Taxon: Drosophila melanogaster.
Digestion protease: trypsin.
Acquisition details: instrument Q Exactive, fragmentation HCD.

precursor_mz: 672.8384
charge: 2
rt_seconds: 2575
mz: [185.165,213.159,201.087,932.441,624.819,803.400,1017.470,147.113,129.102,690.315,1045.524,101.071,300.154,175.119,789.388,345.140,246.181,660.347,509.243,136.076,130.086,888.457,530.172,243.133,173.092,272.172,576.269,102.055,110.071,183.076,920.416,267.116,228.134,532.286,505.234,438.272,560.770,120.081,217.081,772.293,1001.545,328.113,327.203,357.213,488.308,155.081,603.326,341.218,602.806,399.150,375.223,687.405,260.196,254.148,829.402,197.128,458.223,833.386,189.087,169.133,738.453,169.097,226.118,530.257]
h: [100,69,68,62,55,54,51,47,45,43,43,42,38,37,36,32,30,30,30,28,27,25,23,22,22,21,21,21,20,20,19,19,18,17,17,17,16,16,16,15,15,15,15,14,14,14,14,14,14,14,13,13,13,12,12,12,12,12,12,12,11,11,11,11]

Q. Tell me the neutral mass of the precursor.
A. A neutral mass of 1343.662 Da follows from (m/z − 1.00728) × 2.

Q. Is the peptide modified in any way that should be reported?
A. No, nothing to report.

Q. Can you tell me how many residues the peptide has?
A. 12 residues in total.

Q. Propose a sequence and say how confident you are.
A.
* EAVLELNASNER (confident)

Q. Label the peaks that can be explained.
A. 201.087 is b2, 932.441 is y8, 803.400 is y7, 690.315 is y6, 1045.524 is y9, 300.154 is b3, 175.119 is y1, 173.092 is a2, 576.269 is y5, 102.055 is a1, 183.076 is b2-H2O, 505.234 is y4
Likely interfering peptide: VLNPSDDDIEVK [z=2] - 147.113 is y1, 213.159 is b2, 246.181 is y2, 327.203 is b3, 375.223 is y3, 488.308 is y4, 833.386 is y7, 920.416 is y8, 1017.470 is y9